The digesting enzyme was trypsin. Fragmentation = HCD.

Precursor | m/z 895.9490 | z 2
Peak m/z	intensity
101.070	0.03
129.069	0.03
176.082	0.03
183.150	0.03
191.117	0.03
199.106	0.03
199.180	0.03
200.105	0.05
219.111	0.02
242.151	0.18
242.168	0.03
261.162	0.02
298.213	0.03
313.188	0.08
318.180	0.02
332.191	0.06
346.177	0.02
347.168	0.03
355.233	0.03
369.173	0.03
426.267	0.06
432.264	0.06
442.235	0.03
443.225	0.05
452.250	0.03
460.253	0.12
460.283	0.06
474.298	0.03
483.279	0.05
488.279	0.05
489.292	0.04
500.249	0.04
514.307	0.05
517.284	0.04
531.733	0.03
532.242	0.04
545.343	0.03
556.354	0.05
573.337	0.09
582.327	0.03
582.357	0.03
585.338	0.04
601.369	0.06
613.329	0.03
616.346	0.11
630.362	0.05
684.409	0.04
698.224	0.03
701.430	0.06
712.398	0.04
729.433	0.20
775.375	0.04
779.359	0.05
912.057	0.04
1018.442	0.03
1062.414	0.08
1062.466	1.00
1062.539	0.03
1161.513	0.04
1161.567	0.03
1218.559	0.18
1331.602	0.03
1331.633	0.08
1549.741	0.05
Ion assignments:
| m/z | ion |
|---|---|
| 779.359 | y7 |
| 1062.466 | y10 |
| 531.733 | y10 2+ |
| 1161.513 | y11 |
| 1218.559 | y12 |
| 1331.633 | y13 |
| 1549.741 | y15 |
| 775.375 | y15 2+ |
| 242.151 | b2 |
| 313.188 | b3 |
| 460.253 | b4 |
| 573.337 | b5 |
| 630.362 | b6 |
| 729.433 | b7 |
| 346.177 | y3-NH3 |
| 443.225 | b4-NH3 |
| 613.329 | b6-NH3 |
| 712.398 | b7-NH3 |
| 432.264 | a4 |
| 545.343 | a5 |
| 701.430 | a7 |
| 191.117 | int. AF-CO |
| 200.105 | int. QA |
| 219.111 | int. AF |
| 261.162 | int. FL |
| 318.180 | int. FLG |
| 101.070 | immonium Q |
Candidate: LQAFLGVPGEGQGC[Propionamide]TSR [less likely]
Precursor neutral mass: 1789.883 Da